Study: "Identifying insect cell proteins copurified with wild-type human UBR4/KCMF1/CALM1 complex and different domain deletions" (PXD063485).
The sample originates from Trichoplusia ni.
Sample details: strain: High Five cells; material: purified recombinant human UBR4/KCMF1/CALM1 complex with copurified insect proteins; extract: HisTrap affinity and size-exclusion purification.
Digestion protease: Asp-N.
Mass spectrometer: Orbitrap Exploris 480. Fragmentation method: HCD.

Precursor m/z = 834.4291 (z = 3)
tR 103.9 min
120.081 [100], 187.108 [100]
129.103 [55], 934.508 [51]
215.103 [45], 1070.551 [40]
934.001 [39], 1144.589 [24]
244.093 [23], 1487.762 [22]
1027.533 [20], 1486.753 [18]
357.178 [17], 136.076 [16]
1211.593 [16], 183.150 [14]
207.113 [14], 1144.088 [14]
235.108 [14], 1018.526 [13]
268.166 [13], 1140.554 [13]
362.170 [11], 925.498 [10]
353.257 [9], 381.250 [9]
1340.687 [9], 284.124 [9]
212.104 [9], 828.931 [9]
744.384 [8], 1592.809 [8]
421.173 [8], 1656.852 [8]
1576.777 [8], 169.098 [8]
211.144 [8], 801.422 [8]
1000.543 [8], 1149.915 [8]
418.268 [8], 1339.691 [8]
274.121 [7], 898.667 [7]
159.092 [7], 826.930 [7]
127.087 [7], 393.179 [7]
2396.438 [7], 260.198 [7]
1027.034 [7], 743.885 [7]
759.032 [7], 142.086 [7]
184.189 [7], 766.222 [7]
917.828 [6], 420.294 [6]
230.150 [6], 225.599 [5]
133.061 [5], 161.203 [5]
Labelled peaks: {"260.198": "y2", "418.268": "y4", "1140.554": "y10", "1211.593": "y11", "1339.691": "y12", "1486.753": "y13", "743.885": "y13++", "1656.852": "y15", "828.931": "y15++", "934.001": "y17++", "1027.034": "y19++", "1070.551": "y20++", "1144.088": "y21++", "215.103": "b2", "362.170": "b3", "925.498": "y17-NH3++", "1018.526": "y19-NH3++", "187.108": "a2", "183.150": "int. PL-CO", "207.113": "int. FS-CO", "211.144": "int. PL", "230.150": "int. TK", "235.108": "int. FS", "268.166": "int. PLG", "284.124": "int. GEP", "381.250": "int. PLGI", "421.173": "int. FSGE", "120.081": "F immonium", "136.076": "Y immonium", "744.384": "y13++ 13C", "934.508": "y17++ 13C", "1144.589": "y21++ 13C", "1340.687": "y12 13C", "1487.762": "y13 13C"}
Likeliest peptide: DVFSGEPLGIFKASTEQNYGTKL
Confidence: good
Also possible: nothing close
Modifications: none | Elemental formula: C113H173N27O37 | Mass error: +6.8 ppm | Share of listed intensity explained: 71% | Cleavages seen: 11 of 22 | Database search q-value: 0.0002 | Protein match: Small ribosomal subunit protein mS31 (LOC113501796, A0A7E5WDV3) | Observed mass: 2500.265 Da